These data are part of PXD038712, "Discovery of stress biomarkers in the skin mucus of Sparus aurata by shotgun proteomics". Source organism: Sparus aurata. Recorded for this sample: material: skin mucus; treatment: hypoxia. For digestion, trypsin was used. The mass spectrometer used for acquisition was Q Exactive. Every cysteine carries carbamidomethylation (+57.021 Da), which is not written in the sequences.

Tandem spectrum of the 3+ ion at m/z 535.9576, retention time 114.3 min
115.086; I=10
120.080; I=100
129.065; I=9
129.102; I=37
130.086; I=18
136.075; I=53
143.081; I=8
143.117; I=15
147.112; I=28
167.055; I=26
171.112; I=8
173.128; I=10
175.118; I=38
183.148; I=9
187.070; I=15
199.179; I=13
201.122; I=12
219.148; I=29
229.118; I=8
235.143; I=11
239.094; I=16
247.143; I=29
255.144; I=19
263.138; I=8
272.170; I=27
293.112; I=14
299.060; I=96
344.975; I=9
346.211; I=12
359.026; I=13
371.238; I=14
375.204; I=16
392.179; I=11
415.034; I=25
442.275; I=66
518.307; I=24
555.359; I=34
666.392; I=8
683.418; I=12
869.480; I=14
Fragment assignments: imm F = 120.080, imm Y = 136.075, internal-AV-CO = 143.117, internal-AV = 171.112, y1 = 175.118, internal-GE = 187.070, internal-EV-CO = 201.122, a2 = 219.148, internal-EV = 229.118, internal-VY-CO = 235.143, b2 = 247.143, y2-NH3 = 255.144, internal-VY = 263.138, y2 = 272.170, internal-YE = 293.112, b3 = 346.211, y3 = 371.238, internal-VYE = 392.179, y4 = 442.275, y5 = 555.359, y6-NH3 = 666.392, y6 = 683.418, y8 = 869.480
Best hit: VFVYEVGEQIAVPR (near certain)
Theoretical neutral mass: 1604.8562 Da; Precursor mass error: -3.3 ppm; Explained intensity: 60%; Protein: Dynein cytoplasmic 1 intermediate chain 2 (DYNC1I2, A0A671YPM8); Position in protein: 606-619; Taxon: Sparus aurata; Measured neutral mass: 1604.851 Da; Residues the ladder does not order: V1-F2, Y4-V6, G7-E8